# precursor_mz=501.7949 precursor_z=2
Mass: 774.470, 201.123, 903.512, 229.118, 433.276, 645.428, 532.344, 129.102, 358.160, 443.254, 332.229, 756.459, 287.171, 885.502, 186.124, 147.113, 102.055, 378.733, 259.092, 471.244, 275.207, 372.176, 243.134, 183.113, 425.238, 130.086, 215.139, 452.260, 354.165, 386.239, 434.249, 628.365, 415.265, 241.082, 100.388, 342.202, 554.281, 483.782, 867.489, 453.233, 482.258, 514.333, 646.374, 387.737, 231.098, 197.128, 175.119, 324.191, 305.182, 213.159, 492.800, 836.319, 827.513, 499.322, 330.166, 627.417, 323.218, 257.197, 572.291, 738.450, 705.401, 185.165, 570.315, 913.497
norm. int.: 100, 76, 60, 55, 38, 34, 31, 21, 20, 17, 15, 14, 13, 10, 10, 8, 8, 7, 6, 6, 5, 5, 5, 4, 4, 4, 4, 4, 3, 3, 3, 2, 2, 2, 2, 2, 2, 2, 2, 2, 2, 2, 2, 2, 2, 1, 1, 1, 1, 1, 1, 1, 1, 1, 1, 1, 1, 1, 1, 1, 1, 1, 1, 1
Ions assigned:
147.113	y1 +K
275.207	y2 +K
332.229	y3 +G
433.276	y4 +T
532.344	y5 +V
645.428	y6 +L
323.218	y6 2+
774.470	y7 +E
387.737	y7 2+
903.512	y8 +E
452.260	y8 2+
229.118	b2 +VE
358.160	b3 +E
471.244	b4 +L
570.315	b5 +V
129.102	y1-H2O
130.086	y1-NH3
257.197	y2-H2O
415.265	y4-H2O
514.333	y5-H2O
627.417	y6-H2O
756.459	y7-H2O
378.733	y7-H2O 2+
885.502	y8-H2O
443.254	y8-H2O 2+
453.233	b4-H2O
201.123	a2
330.166	a3
185.165	internal LV-CO
186.124	internal GK
213.159	internal LV
215.139	internal EL-CO
231.098	internal EE-CO
241.082	internal EE-H2O
243.134	internal EL
259.092	internal EE
287.171	internal TGK
324.191	internal ELV-H2O
342.202	internal ELV
354.165	internal EEL-H2O
372.176	internal EEL
386.239	internal VTGK
102.055	imm(E)
Top hit: VEELVTGKK (99%)
PTMs: none
Elemental formula: C44H79N11O15
Monoisotopic mass: 1001.5757 Da
Error: -0.5 ppm
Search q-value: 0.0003
Protein: Ankyrin repeat domain-containing protein 1 (ANKRD1, Q15327)
Observed mass: 1001.575 Da

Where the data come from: Sample species: Homo sapiens. Experimental condition: material: right atrium biopsy; clinical group: mitral valve regurgitation; fraction: 1. Cleaved with trypsin. Spectra from Q Exactive, fragmentation method HCD.